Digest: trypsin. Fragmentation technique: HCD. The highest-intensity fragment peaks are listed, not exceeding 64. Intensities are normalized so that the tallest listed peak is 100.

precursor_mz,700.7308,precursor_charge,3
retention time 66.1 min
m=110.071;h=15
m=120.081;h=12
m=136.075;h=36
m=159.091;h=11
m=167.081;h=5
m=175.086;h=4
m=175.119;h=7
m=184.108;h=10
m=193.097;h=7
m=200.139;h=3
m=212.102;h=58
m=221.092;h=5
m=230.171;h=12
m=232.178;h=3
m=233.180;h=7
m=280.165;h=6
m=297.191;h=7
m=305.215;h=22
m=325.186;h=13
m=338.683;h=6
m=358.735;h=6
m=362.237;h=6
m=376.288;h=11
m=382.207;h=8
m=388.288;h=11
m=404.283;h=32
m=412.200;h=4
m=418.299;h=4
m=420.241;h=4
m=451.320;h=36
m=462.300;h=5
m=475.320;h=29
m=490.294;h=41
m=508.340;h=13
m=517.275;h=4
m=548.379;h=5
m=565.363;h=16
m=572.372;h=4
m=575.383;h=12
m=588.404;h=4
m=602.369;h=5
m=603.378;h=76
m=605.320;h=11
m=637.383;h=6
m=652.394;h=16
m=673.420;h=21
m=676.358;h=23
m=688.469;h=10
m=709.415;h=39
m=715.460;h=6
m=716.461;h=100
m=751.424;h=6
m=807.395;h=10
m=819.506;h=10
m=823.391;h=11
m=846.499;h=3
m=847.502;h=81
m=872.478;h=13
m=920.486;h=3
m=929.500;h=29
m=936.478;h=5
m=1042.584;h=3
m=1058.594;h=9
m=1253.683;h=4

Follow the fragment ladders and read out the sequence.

The precursor m/z of 700.7308 at charge 3+ translates to a neutral mass of 2099.171 Da.

y series, read from the C-terminus, starting from water plus a proton (19.018):
y1 451.320: +432.302 = K(+304.21)
y2 565.363: +114.043 = N
y3 652.394: +87.031 = S
y4 709.415: +57.021 = G
y5 872.478: +163.063 = Y
y6 929.500: +57.022 = G
y7 1042.584: +113.084 = L/I
y9 1253.683: +211.099 = possibly N + P (order not shown)
Intact peptide (MH+) less the final y ion: 846.49 = a gap (residues unknown)

Start at 1.007 (a proton) and follow the b series from the N-terminus:
b1 362.237: +361.230 = G with the terminal +304.21
b2 490.294: +128.057 = Q
b3 603.378: +113.084 = L/I
b4 716.461: +113.083 = L/I
b5 847.502: +131.041 = M
b7 1058.594: +211.092 = possibly N + P (order not shown)

Reading, N- to C-terminus: (tmtpro)-GQLLM[211.092]LGYGSNK(tmtpro) (unresolved stretches are given as masses). L stands for leucine or isoleucine, which have the same mass.

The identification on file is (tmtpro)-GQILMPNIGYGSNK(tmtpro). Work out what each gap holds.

PN accounts for the 211.092 gap (calc. 211.096).
Calculated mass 2099.169 Da; observed 2099.171 Da.

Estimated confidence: 0.99
Identified fragments:
451.320 y1
565.363 y2
652.394 y3
709.415 y4
872.478 y5
929.500 y6
1042.584 y7
1253.683 y9
362.237 b1
490.294 b2
603.378 b3
716.461 b4
847.502 b5
1058.594 b7
462.300 a2
575.383 a3
688.469 a4
819.506 a5
184.108 internal PN-CO
193.097 internal GY-CO
212.102 internal PN
221.092 internal GY
325.186 internal PNI
382.207 internal PNIG
136.075 imm Y
305.215 intact tag